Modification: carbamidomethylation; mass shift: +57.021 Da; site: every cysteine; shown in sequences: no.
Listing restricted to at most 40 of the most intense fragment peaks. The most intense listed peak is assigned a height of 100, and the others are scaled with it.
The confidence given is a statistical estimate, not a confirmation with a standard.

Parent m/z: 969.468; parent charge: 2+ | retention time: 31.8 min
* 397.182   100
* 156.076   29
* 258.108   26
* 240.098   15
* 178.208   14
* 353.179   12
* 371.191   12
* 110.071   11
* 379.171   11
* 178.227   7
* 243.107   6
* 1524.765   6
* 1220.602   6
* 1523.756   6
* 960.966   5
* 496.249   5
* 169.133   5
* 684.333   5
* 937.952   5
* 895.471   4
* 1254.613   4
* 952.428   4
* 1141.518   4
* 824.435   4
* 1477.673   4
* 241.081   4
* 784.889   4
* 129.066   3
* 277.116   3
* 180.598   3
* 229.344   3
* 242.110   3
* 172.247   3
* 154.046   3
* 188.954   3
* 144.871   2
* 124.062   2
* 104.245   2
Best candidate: EQIFEASQAHLSTVPGSH
Probability correct: 99%
Lower-ranked matches: none
PTMs: none
Molecular formula: C84H128N24O29
Theoretical neutral mass: 1936.9279 Da
Matched intensity: 79%
Cleavages seen: 9 of 17
Residues whose order the peaks leave open: E1-Q2, F4-A6, S7-H10, S12-T13, P15-G16
Marked peaks: 110.07 = imm(H), 156.08 = y1, 240.10 = b2-H2O, 241.08 = b2-NH3, 242.11 = int(PGS), 243.11 = y2, 258.11 = b2, 277.12 = int(FE), 353.18 = b3-H2O, 371.19 = b3, 379.17 = y4-H2O, 397.18 = y4, 496.25 = y5, 684.33 = y7, 960.97 = p-NH3++, 1141.52 = b10, 1220.60 = y12, 1254.61 = b11, 1523.76 = b14-H2O, 1524.77 = b14-H2O isotope

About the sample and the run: Recorded for this sample: run type: standard; material: synthetic tryptic peptide pool. Setup: Orbitrap Fusion ETD, HCD. The sample consists of synthetic peptides.